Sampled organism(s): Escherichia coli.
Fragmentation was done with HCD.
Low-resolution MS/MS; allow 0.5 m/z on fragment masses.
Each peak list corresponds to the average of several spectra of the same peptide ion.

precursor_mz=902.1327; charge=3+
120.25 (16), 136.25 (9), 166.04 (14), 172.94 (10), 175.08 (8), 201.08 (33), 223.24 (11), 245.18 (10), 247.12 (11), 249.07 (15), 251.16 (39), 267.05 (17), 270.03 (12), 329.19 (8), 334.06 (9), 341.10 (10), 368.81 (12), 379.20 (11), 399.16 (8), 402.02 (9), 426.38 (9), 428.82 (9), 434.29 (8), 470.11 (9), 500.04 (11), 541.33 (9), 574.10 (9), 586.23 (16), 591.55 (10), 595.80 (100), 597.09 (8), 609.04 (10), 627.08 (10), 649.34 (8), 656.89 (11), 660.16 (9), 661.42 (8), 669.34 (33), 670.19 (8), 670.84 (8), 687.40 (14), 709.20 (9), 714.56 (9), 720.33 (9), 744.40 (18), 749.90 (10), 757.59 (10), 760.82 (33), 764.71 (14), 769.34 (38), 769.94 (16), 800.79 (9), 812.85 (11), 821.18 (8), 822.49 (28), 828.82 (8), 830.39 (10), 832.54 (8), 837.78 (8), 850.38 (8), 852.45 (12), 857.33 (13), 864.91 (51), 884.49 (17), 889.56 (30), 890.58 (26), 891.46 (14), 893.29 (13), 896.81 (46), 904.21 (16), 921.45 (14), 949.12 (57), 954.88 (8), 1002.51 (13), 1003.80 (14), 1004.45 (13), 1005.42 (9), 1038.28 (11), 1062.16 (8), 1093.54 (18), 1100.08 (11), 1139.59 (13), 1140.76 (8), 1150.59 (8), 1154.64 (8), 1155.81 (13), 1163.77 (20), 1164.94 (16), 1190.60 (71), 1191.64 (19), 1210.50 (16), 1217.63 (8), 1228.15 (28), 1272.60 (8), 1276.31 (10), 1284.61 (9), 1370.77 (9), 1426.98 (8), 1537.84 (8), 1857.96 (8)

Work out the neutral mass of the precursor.
From (m/z − 1.00728) × 3 we get 2703.376 Da.

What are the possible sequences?
LHQQNVQSIETSSLHLGLLGDMQR, probability 99%

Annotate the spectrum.
- 175.08: y1+
- 223.24: a2+
- 251.16: b2+
- 379.20: b3+
- 434.29: y3+
- 627.08: y11++
- 661.42: y12-H2O++
- 670.84: y12++
- 720.33: b6+
- 764.71: y14++
- 828.82: y15++
- 830.39: b7-H2O+
- 832.54: y7+
- 864.91: y23+++
- 889.56: y8+
- 1002.51: y9+
- 1139.59: y10+
- 1140.76: y10+ isotope
- 1163.77: y21++

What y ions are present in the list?
y1, y3, y7, y8, y9, y10, y11, y12, y14, y15, y21 and y23.

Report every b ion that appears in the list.
b2, b3 and b6.

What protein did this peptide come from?
Putative inorganic phosphate export protein YjbB (yjbB, P0AF43), residues 495 to 518.